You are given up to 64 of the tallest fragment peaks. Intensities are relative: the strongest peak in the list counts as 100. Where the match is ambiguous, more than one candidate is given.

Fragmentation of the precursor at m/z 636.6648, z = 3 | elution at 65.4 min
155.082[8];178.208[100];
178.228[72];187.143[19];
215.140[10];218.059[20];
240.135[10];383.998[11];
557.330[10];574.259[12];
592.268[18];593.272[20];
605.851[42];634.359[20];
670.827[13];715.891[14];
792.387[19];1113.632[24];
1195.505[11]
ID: GC[+57.0215]LFYGPPGTGK[+114.0429]TLVAR
Confidence: fairly high
Could also be: n/a
PTMs: carbamidomethylation on C2 and a diglycine remnant of ubiquitin on K12
Molecular formula: C85H134N24O24S
Theoretical neutral mass: 1906.9724 Da
Intensity explained: 29%
Bonds covered: 5 of 16
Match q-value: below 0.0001
Measured neutral mass: 1906.973 Da
Fragment matches: b2 218.06 | y10++ 557.33 | y11++ 605.85 | y12++ 634.36 | y13++ 715.89 | y10 1113.63

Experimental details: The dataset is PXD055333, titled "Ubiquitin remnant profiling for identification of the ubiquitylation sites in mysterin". Source organism: Homo sapiens. Conditions of this sample: strain: HEK293T; material: cells; genotype: mysterin wild type overexpression; extract: K-ε-GG ubiquitin remnant peptide enrichment. Digestion enzyme: trypsin. How were the spectra acquired? On Orbitrap Fusion Lumos, using HCD.